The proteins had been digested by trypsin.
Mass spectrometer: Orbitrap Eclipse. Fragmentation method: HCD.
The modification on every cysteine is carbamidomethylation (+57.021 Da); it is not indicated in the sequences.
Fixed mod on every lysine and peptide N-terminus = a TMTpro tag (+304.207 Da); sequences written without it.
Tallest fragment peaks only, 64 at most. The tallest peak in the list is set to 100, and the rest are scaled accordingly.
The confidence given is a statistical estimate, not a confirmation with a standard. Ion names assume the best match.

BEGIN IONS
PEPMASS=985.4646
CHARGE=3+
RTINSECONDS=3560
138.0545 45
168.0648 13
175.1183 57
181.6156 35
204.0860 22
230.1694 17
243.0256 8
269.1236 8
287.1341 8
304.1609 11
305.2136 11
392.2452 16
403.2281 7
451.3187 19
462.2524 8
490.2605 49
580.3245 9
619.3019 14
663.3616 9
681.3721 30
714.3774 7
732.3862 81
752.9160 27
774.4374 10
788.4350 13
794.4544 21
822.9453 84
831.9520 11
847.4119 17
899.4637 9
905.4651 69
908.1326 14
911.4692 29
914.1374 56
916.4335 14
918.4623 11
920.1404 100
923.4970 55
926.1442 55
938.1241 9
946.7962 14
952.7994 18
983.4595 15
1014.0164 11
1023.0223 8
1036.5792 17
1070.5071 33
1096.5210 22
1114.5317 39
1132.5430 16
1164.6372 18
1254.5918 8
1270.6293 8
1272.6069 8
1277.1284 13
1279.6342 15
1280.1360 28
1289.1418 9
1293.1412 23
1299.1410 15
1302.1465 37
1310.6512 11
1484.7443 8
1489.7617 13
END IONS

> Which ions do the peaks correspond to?
y_1	175.1183
y_2	304.1609
y_3	403.2281
y_4	490.2605
y_5	619.3019
y_6	732.3862
y_7	847.4119
b_1	392.2452
b_3	580.3245
b_4	681.3721
b_5	794.4544
b_6	923.4970
b_7	1036.5792
b_8	1164.6372
b_11^2	752.9160
b_12^2	788.4350
y_2-NH3	287.1341
y_6-H2O	714.3774
y_8-H3PO4	916.4335
y_10-H3PO4	1114.5317
b_4-H2O	663.3616
b_13-H3PO4^2	822.9453
b_21-H3PO4^2	1277.1284
prec-H3PO4^3	952.7994
tag ion	305.2136

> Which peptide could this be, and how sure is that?
STSTLEIQPSRAS[Phospho]PTS[Phospho]DIESVER - 0.90 / STSTLEIQPSRAS[Phospho]PT[Phospho]SDIESVER - 0.05

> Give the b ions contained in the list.
b1, b3, b4, b5, b6, b7, b8, b11 and b12.

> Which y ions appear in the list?
y1, y2, y3, y4, y5, y6 and y7.

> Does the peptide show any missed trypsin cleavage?
1 found, after R11.